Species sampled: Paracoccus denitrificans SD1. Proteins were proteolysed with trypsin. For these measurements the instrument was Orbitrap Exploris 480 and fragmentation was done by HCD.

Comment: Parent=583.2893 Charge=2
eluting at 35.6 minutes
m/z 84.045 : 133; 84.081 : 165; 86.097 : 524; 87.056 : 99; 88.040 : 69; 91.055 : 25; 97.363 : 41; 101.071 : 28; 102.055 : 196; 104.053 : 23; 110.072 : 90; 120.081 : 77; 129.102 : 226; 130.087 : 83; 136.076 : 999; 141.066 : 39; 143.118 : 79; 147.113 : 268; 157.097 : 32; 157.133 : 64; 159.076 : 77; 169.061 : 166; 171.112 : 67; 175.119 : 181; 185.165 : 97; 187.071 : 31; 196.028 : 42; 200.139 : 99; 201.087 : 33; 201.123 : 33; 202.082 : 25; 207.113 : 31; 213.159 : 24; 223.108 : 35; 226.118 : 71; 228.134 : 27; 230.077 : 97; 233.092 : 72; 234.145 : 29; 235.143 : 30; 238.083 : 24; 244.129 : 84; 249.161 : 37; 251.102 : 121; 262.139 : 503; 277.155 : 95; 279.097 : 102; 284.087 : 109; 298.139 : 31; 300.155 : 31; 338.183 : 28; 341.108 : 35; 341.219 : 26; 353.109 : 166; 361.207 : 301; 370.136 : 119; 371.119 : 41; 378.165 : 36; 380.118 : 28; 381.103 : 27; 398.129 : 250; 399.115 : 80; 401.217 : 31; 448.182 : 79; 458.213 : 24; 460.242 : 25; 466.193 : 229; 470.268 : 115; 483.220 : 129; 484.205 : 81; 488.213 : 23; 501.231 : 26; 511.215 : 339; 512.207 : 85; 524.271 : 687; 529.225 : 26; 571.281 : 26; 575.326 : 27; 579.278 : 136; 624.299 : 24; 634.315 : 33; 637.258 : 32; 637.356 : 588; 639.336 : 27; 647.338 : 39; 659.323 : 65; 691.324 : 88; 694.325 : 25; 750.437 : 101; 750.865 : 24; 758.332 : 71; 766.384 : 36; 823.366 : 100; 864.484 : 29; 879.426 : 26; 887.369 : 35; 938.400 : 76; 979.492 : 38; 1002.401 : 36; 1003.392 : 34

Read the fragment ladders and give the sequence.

With a charge of 2+, the precursor at m/z 583.2893 amounts to 1164.564 Da as a neutral molecule.

From the C-terminus, the y series, with water plus one proton (19.018) as its origin:
y1 147.113: +128.095 = K
y2 262.139: +115.026 = D
y3 361.207: +99.068 = V
y4 524.271: +163.064 = Y
y5 637.356: +113.085 = L/I
y6 750.437: +113.081 = L/I
y7 864.484: +114.047 = N
Delta mass, final y ion to intact peptide (MH+): 301.09 = perhaps D + W (order unknown)

From a start of one proton (1.007), the b ions read from the N-terminal end:
b? 187.071: +186.064 = perhaps W, or A + D, or E + G (order unknown)
b? 529.225: +342.154 = an unread stretch

The complement of y 864.484 lies 115.02 from b 187.071: D

Together the steps give [gap 186.064]DNLLYVDK, with each open stretch written as its mass. Any L could be I.

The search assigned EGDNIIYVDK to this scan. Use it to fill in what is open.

EG weighs 186.064, for the gap of 186.064.
Calculated mass 1164.566 Da; observed 1164.564 Da.

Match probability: 99%
Fragment annotation: 147.113 [y1], 262.139 [y2], 361.207 [y3], 524.271 [y4], 637.356 [y5], 750.437 [y6], 864.484 [y7], 187.071 [b2], 529.225 [b5], 129.102 [y1-H2O], 130.087 [y1-NH3], 244.129 [y2-H2O], 169.061 [b2-H2O], 284.087 [b3-H2O], 398.129 [b4-H2O], 399.115 [b4-NH3], 511.215 [b5-H2O], 624.299 [b6-H2O], 102.055 [a1], 159.076 [a2], 501.231 [a5], 200.139 [int NI-CO], 202.082 [int DN-CO], 228.134 [int NI], 230.077 [int DN], 249.161 [int IY-CO], 277.155 [int IY], 341.219 [int NII], 378.165 [int YVD], 84.045 [immonium E-H2O], 84.081 [immonium K-NH3], 86.097 [immonium L/I], 87.056 [immonium N], 88.040 [immonium D], 136.076 [immonium Y]